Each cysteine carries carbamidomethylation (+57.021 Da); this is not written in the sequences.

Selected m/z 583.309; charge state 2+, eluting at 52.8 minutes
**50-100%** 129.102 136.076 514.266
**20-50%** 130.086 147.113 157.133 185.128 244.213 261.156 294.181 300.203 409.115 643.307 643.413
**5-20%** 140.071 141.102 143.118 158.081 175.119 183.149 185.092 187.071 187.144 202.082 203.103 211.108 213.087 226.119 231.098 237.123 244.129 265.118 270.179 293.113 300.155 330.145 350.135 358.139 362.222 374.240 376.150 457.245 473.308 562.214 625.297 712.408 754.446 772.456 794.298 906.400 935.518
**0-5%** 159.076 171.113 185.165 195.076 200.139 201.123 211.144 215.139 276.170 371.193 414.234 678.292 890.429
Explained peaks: y1 = 147.113, y2 = 261.156, y3 = 374.240, y4 = 473.308, y6 = 643.413, y7 = 772.456, y8 = 935.518, b2 = 231.098, y1-H2O = 129.102, y1-NH3 = 130.086, y2-NH3 = 244.129, y7-H2O = 754.446, b2-H2O = 213.087, b3-H2O = 376.150, b5-H2O = 562.214, a2 = 203.103, internal GIV = 270.179, internal EGI = 300.155, internal YEG = 350.135, immonium Y = 136.076
What it could be: {"ETYEGIVLNK": 0.99}
Modified residues: none

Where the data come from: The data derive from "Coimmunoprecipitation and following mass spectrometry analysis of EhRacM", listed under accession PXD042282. The sample was sourced from Entamoeba histolytica HM-1:IMSS. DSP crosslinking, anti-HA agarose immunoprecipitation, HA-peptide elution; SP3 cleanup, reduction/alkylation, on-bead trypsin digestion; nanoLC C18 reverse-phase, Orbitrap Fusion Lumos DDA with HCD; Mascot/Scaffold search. Experimental condition: strain: HM-1:IMSS; material: trophozoites; genotype: HA-EhRacM overexpression; treatment: DSP crosslinking; medium: BIS medium; extract: anti-HA co-immunoprecipitation eluate. Digestion: trypsin. The data come from Orbitrap Fusion Lumos.